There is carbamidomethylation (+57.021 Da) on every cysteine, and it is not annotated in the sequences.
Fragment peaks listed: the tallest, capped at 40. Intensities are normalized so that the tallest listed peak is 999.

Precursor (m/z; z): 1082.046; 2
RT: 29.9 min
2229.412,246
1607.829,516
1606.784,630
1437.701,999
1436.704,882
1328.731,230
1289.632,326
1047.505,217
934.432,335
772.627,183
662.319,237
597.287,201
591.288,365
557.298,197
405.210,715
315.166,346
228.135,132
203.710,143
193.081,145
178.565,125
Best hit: SLNLEGIFNQLSNAAWSGNK (0.90)
Chemical formula: C95H147N27O31
Theoretical neutral mass: 2162.0756 Da
Explained intensity: 78%
Backbone bonds with an ion: 9 of 19
Organism: Helicobacter pylori
Measured neutral mass: 2162.077 Da
Order taken from the database: S1-N3, L4-E5, G6-I7, N9-Q10, S12-A14, S17-K20
Fragment assignments: 405.21 y4, 591.29 y5 +W, 662.32 y6 +A, 934.43 y9 +SNA, 1047.51 y10 +L, 1289.63 y12 +NQ, 1436.70 y13 +F, 1606.78 y15 +GI, 315.17 b3 +SLN, 557.30 b5 +LE, 597.29 b6-NH3, 228.14 int(LN), 1437.70 y13 iso1

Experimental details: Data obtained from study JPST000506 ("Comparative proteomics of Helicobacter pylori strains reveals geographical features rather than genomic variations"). Recorded for this sample: organism: Helicobacter pylori. The peptides result from digestion with trypsin.